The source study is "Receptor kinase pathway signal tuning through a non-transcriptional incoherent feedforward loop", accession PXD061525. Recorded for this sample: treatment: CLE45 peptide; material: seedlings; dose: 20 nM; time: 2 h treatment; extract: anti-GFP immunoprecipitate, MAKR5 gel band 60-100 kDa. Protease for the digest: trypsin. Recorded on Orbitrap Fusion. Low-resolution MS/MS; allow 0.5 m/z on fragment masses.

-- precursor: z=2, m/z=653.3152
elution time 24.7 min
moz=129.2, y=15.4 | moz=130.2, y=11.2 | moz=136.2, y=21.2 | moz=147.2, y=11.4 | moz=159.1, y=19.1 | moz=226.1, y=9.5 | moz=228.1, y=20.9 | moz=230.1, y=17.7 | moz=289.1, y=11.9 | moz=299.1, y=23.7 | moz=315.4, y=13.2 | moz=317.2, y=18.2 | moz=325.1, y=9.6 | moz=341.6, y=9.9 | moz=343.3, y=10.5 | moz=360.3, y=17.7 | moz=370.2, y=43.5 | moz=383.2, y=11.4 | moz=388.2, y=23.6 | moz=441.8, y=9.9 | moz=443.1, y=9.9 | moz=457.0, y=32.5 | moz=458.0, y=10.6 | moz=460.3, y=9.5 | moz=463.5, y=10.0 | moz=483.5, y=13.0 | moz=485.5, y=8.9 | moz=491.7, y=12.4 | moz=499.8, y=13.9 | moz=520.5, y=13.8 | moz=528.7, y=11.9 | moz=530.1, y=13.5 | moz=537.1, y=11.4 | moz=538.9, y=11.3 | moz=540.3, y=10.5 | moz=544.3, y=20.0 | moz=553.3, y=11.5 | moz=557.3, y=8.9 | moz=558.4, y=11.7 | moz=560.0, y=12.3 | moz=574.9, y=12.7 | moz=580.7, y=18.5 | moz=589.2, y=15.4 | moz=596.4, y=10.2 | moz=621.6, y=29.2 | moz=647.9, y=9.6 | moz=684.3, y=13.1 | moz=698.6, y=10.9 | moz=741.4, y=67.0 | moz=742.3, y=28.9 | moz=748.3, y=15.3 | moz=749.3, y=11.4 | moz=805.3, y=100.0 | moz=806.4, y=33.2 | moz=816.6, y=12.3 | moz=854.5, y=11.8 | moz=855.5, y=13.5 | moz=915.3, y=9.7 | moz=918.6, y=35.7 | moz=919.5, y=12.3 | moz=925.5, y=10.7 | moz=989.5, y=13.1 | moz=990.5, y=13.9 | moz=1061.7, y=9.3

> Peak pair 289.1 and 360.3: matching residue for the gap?
The spacing comes out at 71.2. That corresponds to alanine (A), residue mass 71.0.

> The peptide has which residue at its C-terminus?
It is arginine (R).

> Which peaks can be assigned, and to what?
289.1 y(2) +NR, 360.3 y(3) +A, 457.0 y(4) +P, 544.3 y(5) +S, 748.3 y(7) +GM[Oxidation], 805.3 y(8) +G, 918.6 y(9) +I, 989.5 y(10) +A, 159.1 b(2) +SA, 317.2 b(4) +SA, 388.2 b(5) +A, 558.4 b(7) +IG, 343.3 y(3)-NH3, 228.1 b(3)-H2O, 299.1 b(4)-H2O, 370.2 b(5)-H2O, 540.3 b(7)-H2O, 458.0 y(4) M+1, 806.4 y(8) M+1, 919.5 y(9) M+1

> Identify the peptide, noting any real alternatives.
SASAAIGGM[Oxidation]SPANR
Reliability: very strong, 99%
Lower-ranked matches: none in contention

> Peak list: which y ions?
y2, y3, y4, y5, y7, y8, y9 and y10.